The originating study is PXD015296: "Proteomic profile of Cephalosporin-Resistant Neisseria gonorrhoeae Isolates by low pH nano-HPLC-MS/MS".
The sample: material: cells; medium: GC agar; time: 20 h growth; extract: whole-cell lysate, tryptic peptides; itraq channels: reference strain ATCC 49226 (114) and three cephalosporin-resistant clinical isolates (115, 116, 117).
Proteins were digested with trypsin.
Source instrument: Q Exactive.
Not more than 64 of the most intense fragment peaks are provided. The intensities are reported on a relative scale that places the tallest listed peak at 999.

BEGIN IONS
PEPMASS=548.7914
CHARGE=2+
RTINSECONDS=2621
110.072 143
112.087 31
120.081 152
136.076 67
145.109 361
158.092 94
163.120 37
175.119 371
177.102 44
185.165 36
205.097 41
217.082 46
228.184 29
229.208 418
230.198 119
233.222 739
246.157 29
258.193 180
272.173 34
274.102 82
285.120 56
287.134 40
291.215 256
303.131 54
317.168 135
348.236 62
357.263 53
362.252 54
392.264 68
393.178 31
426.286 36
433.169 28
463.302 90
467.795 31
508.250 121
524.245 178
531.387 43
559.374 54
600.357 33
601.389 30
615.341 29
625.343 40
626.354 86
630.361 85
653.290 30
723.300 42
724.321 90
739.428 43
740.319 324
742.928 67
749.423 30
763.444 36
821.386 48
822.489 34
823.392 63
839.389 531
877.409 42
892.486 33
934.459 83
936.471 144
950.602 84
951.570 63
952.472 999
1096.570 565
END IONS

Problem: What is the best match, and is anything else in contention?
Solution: [iTRAQ4plex]-IVSYDAER
Confidence: very likely
Close rivals: none

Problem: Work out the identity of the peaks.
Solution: 1096.570 (precursor); 839.389 (y7); 175.119 (y1); 145.109 (whole tag); 740.319 (y6); 258.193 (b1); 230.198 (a1); 158.092 (y1-NH3); 136.076 (immonium Y); 357.263 (b2); 821.386 (y7-H2O); 723.300 (y6-NH3); 287.134 (y2-NH3); 426.286 (b3-H2O); 112.087 (immonium R-NH3); 653.290 (y5)

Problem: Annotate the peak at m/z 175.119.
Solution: The peak at m/z 175.119 is assigned to y1, which represents the last residue (R), charge 1+.

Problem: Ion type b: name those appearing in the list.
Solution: b1 and b2.

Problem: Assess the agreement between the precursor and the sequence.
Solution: By calculation the m/z is 548.7914, which means an error of 0.0 ppm.